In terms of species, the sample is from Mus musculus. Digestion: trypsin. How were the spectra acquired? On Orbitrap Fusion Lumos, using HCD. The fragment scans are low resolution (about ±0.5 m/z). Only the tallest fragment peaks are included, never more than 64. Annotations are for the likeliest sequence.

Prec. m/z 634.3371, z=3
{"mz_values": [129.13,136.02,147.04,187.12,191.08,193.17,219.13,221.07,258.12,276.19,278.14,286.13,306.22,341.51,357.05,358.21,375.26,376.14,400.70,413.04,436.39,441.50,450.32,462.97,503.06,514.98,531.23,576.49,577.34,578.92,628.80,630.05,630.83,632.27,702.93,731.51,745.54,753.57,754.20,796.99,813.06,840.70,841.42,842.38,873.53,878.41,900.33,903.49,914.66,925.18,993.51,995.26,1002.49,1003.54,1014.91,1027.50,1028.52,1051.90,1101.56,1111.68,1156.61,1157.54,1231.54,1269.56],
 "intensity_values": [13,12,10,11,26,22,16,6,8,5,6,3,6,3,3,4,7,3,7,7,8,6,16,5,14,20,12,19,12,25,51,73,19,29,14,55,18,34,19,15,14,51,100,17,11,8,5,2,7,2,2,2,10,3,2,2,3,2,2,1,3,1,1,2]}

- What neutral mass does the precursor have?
  In daltons, 1899.989, from (m/z − 1.00728) × 3.

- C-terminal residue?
  That is lysine (K).

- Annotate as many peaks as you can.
  147.04 = y1 +K; 276.19 = y2 +E; 375.26 = y3 +V; 531.23 = y5 +GV; 632.27 = y6 +T; 745.54 = y7 +L; 873.53 = y8 +Q; 1002.49 = y9 +E; 1101.56 = y10 +V; 400.70 = b6++; 450.32 = b7++ +V; 1028.52 = b8 +E; 514.98 = b8++; 1156.61 = b9 +Q; 578.92 = b9++; 1269.56 = b10 +L; 258.12 = y2-H2O; 358.21 = y3-NH3; 129.13 = y1-H2O or b2++; 1003.54 = y9 isotope; 1157.54 = b9 isotope

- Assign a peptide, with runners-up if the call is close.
  KQREEEVEQLTGVVEK (very high, 99%)

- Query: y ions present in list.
  y1, y2, y3, y5, y6, y7, y8, y9 and y10.

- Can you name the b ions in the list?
  b6, b7, b8, b9 and b10.

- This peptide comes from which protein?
  A-kinase anchor protein 9 (Akap9, Q70FJ1), residues 2303 to 2318.

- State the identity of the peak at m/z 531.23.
  The ion y5 gives the peak at m/z 531.23; it corresponds to the last 5 residues (GVVEK), charge 1+.